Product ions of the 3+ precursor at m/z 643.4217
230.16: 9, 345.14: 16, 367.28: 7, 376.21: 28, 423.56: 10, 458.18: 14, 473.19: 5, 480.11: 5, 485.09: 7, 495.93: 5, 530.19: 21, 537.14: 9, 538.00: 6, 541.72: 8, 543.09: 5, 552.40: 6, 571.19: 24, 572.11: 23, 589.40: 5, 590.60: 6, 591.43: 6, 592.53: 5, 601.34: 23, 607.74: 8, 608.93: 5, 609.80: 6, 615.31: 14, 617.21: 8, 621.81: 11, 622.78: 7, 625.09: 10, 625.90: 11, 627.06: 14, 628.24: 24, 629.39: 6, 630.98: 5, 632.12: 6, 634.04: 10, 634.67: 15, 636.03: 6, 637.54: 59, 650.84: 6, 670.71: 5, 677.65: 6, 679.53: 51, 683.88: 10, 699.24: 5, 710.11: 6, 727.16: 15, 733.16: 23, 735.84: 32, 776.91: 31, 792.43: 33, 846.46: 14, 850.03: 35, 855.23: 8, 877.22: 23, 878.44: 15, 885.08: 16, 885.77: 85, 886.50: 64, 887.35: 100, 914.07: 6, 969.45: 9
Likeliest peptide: (+229.16)-DLIGVQNLLK(+229.16)K(+229.16) 99%
Mods: a TMT 6/10/11-plex tag on the N-terminus, a TMT 6/10/11-plex tag on K10 and a TMT 6/10/11-plex tag on K11
Elemental formula: C80[13C]12H161N18[15N]3O22
Theoretical neutral mass: 1927.2439 Da
Precursor error: -0.3 ppm
Explained intensity: 39%
Bonds covered: 10 of 10
Taxon: Mus musculus
Precursor neutral mass: 1927.243 Da
Order not fixed by the main ion series: none
Fragment assignments:
376.21,y1
733.16,y2
367.28,y2^2
846.46,y3
537.14,y5^2
601.34,y6^2
650.84,y7^2
679.53,y8^2
735.84,y9^2
792.43,y10^2
345.14,b1
458.18,b2
571.19,b3
628.24,b4
969.45,b7
541.72,b8^2
776.91,b10^2
637.54,parent-H2O^3
629.39,b4+i

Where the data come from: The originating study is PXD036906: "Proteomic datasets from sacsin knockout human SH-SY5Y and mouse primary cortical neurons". The analysed material came from Mus musculus. Protein digestion was performed with trypsin. Fragmented by CID. Expect fragment mass errors of up to 0.5 m/z.